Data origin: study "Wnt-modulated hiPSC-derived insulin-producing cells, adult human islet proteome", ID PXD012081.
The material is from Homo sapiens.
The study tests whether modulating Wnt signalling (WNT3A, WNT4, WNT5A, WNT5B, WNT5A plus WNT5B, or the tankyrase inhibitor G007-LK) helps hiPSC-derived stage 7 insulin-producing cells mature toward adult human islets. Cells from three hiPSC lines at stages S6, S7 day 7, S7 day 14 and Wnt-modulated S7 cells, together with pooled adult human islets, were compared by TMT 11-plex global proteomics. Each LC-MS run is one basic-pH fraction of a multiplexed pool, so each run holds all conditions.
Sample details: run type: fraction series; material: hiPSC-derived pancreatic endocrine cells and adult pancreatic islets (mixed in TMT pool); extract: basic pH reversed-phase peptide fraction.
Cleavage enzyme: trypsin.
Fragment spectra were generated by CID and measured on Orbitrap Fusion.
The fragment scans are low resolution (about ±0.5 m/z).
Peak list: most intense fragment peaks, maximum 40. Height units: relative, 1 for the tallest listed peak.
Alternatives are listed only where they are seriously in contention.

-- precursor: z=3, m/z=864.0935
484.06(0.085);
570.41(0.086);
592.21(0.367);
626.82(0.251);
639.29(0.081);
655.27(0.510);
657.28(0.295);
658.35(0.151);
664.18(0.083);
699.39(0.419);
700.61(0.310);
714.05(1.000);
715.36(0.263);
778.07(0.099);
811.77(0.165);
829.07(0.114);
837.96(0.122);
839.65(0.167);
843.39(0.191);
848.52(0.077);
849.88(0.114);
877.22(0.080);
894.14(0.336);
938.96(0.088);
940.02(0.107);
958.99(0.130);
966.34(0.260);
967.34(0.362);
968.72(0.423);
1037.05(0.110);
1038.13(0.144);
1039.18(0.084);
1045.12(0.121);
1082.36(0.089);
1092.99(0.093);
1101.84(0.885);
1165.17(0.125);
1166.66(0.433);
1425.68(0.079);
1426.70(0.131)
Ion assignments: 570.41 b(3)+ | 657.28 y(7)+ | 658.35 y(7)+ 13C | 664.18 b(11)++ | 699.39 b(4)+ | 714.05 y(8)+ | 848.52 b(14)-H2O++ | 877.22 y(9)+ | 938.96 b(15)++ | 966.34 b(7)+ | 967.34 b(16)++ | 1037.05 y(10)+ | 1165.17 y(11)+ | 1425.68 b(12)+
Suggested sequence: [+229.1629]-LQVEPAVDTSGVQC[+57.0215]YGPGIEGQG (90%)
Modified residues: a TMT 6/10/11-plex tag on the N-terminus and carbamidomethylation on C14; Chemical formula: C108[13C]4H177N28[15N]O39S; Calculated mass: 2589.2584 Da; Precursor mass error: +0.1 ppm; Intensity explained: 36%; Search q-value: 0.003; Protein match: Filamin-A (FLNA, P21333); Location: 1247-1269; Neutral mass: 2589.259 Da; Peptide ends: one end was not made by the enzyme; Order not fixed by the main ion series: L1-V3, P5-V7, D8-G11, P17-G23